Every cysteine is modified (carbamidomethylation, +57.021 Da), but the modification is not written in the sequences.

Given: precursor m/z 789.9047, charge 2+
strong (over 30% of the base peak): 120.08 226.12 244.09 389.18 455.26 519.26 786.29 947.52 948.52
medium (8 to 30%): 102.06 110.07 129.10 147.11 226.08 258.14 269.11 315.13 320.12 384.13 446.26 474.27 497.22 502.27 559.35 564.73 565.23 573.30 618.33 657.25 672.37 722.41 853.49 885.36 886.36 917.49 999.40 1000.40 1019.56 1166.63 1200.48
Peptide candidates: {"VNEAFAPQYLAVEK": "moderate, 75%"}
Marked peaks:
imm. E 102.06
imm. F 120.08
y1-H2O 129.10
y1 147.11
y2-H2O 258.14
int NEA 315.13
int PQY 389.18
y4 446.26
y8++ 474.27
int PQYL 502.27
y5 559.35
int PQYLA 573.30
int PQYLAV 672.37
y6 722.41
y8 947.52
y8 iso1 948.52

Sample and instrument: The sample was taken from Dreissena rostriformis bugensis. Cleaved with trypsin. Spectra from Q Exactive HF-X.